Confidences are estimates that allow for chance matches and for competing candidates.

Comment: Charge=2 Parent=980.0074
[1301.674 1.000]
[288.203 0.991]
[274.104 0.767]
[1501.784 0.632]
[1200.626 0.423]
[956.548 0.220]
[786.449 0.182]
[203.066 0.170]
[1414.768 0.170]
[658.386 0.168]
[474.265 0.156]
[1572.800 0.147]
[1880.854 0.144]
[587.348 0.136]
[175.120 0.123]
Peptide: SDALASLTDEGLQALADLR
Confidence: confident
Chemical formula: C82H139N23O32
Calculated monoisotopic mass: 1957.9956 Da
Precursor error: +2.3 ppm
Matched intensity: 97%
Bond coverage: 14 of 18
Precursor neutral mass: 1958.000 Da
Residues whose order the peaks leave open: S1-D2, D9-E10, G11-L12, A16-D17
Matched peaks: y12+ 1301.674, y2+ 288.203, b3+ 274.104, y14+ 1501.784, y11+ 1200.626, y9+ 956.548, y7+ 786.449, b2+ 203.066, y13+ 1414.768, y6+ 658.386, y4+ 474.265, y15+ 1572.800, y5+ 587.348, y1+ 175.120

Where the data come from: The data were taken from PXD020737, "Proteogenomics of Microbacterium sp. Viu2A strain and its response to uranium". Sample: Microbacterium sp. Recorded for this sample: strain: Viu2A. Protease used: trypsin. For these measurements the instrument was Q Exactive HF.